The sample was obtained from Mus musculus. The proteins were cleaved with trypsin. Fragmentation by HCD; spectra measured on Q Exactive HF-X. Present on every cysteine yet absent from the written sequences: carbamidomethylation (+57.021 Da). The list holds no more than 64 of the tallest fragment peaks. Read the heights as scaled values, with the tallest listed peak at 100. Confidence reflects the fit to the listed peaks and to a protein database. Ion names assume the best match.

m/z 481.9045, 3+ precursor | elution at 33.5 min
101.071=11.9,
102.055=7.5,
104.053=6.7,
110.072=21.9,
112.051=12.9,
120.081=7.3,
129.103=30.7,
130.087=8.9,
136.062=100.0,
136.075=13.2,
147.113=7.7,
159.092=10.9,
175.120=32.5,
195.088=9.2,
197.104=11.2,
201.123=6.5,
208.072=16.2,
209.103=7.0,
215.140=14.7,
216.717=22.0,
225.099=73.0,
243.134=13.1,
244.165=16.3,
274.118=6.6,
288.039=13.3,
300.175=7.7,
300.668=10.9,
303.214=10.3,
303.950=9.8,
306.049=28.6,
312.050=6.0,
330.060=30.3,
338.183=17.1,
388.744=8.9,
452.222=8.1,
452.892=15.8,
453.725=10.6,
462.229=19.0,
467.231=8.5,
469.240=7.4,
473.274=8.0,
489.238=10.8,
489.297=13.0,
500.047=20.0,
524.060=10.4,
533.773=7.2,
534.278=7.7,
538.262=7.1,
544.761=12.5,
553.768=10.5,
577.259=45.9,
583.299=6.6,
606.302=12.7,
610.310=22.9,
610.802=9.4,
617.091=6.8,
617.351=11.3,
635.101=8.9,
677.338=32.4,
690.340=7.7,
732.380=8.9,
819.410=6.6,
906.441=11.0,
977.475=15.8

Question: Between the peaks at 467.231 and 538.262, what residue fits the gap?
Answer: Difference 71.031, in line with alanine (A) (residue mass 71.037).

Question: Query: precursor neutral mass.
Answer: The calculation (m/z − 1.00728) × 3 returns 1442.692 Da.

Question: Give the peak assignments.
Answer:
mz,ion
175.12,y1 +R
303.21,y2 +K
489.30,y3 +W
617.35,y4 +Q
732.38,y5 +D
819.41,y6 +S
906.44,y7 +S
453.73,y7^2
977.48,y8 +A
489.24,y8^2
553.77,y9^2 +E
610.31,y10^2 +L
452.89,y11^3 +H
225.10,b2 +SH
338.18,b3 +L
467.23,b4 +E
538.26,b5 +A
300.67,y4-NH3^2
544.76,y9-H2O^2
197.10,a2
101.07,immonium Q
102.06,immonium E
110.07,immonium H
159.09,immonium W

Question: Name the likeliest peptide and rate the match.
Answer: SHLEASSDQWKR
Match confidence: high